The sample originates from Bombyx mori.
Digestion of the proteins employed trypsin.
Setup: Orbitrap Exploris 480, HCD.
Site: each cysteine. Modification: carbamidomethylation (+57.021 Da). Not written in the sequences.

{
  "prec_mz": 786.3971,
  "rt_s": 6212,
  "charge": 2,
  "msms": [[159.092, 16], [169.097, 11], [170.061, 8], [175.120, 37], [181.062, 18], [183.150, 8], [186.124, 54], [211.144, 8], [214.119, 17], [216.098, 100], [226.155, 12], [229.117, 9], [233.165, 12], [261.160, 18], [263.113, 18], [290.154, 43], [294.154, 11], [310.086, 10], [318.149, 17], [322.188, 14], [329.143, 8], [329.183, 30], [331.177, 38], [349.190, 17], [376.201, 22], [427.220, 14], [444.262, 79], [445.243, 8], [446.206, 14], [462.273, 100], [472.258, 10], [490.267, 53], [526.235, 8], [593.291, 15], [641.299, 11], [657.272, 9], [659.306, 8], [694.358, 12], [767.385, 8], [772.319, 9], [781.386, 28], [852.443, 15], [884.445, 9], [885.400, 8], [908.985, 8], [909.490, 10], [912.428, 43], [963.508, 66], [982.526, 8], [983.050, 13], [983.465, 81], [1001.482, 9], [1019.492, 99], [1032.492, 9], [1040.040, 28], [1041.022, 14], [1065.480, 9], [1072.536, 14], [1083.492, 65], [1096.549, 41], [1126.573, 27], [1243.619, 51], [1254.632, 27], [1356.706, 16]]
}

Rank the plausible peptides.
SQIFLAMSTAAEFR (0.99)

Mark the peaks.
b2 = 216.098, y9 = 983.465, y11 = 1243.619, y8 = 912.428, y10 = 1096.549, y1 = 175.120, b3 = 329.183, y7 = 781.386, y12 = 1356.706, y2 = 322.188, y6 = 694.358

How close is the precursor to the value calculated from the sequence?
Expected m/z 786.3980; deviation -1.1 ppm.

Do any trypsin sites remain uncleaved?
It has none.

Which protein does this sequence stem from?
Transcriptional activator protein Pur-beta (A0A8R2HLL2), residues 85 to 98; number of other genes with the same peptide: 7.

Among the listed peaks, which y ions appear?
y1, y2, y6, y7, y8, y9, y10, y11 and y12.